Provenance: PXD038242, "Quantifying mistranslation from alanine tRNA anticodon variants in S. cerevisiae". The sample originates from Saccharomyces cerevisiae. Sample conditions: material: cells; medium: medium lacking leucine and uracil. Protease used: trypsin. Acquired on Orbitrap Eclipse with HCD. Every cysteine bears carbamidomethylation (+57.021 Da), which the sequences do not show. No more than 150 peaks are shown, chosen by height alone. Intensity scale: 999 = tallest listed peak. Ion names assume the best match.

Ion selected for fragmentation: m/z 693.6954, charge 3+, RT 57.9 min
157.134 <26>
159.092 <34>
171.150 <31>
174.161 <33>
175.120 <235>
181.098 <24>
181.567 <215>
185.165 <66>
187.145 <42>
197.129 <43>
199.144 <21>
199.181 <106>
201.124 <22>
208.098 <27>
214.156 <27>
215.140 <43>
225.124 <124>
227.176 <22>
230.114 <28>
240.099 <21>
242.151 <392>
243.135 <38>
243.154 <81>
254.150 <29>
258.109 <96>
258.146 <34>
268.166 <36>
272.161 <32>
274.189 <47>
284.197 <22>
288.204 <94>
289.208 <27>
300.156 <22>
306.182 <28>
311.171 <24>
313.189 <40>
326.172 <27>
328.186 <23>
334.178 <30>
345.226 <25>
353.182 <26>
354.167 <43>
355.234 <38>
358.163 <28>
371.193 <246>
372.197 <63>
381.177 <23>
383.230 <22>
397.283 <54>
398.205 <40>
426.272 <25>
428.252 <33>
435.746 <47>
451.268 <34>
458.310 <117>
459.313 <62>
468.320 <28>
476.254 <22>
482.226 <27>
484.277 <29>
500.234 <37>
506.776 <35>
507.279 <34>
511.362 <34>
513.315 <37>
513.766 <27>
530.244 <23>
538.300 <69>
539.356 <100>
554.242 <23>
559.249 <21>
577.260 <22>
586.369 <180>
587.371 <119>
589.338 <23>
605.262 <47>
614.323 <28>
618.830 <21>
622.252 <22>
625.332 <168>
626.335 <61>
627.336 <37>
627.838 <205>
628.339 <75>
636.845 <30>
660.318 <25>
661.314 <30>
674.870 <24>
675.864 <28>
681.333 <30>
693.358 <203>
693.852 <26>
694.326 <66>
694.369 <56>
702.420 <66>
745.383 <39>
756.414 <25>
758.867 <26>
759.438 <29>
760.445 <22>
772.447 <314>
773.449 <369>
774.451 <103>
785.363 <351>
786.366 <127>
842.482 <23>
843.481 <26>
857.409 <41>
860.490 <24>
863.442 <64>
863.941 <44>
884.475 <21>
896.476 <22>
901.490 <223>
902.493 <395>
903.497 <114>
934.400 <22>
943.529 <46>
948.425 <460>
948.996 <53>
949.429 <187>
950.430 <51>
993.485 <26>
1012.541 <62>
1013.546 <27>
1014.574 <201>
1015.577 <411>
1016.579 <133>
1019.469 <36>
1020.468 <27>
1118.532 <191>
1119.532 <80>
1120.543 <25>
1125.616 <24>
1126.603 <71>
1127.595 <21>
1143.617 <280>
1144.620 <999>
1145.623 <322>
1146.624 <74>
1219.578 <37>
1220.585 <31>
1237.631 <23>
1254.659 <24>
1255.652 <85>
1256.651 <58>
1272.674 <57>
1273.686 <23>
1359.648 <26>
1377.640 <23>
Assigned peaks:
| m/z | ion |
|---|---|
| 948.425 | y7 |
| 785.363 | y6 |
| 175.120 | y1 |
| 1118.532 | y8 |
| 949.429 | y7 isotope |
| 625.332 | y5 |
| 786.366 | y6 isotope |
| 199.181 | a2 |
| 539.356 | b5 |
| 288.204 | y2 |
| 1119.532 | y8 isotope |
| 538.300 | y4 |
| 702.420 | b6 |
| 626.335 | y5 isotope |
| 397.283 | b3 |
| 950.430 | y7 2nd isotope |
| 943.529 | b9-H2O |
| 313.189 | internal K(+42.01)AA |
| 355.234 | internal IK(+42.01)A |
| 627.336 | y5 2nd isotope |
| 1219.578 | y9 |
| 511.362 | a5 |
| 451.268 | y3 |
| 1220.585 | y9 isotope |
| 759.438 | b7 |
| 468.320 | b4 |
| 289.208 | y2 isotope |
| 1359.648 | y11-H2O |
| 426.272 | internal IK(+42.01)AA |
| 1120.543 | y8 2nd isotope |
| 860.490 | b8 |
| 842.482 | b8-H2O |
| 1377.640 | y11 |
| 227.176 | b2 |
| 476.254 | internal K(+42.01)AAY |
| 760.445 | b7 isotope |
| 199.144 | b3(2+) |
Peptide call: LIK(+42.01)AAYGTTK(+42.01)YCSSYLR - 85%
Modified residues: acetylation on K3 and acetylation on K10 | Backbone bonds with an ion: 15 of 16 | From protein: General negative regulator of transcription subunit 4 (MOT2, P34909) | Precursor neutral mass: 2078.064 Da | Order taken from the database: none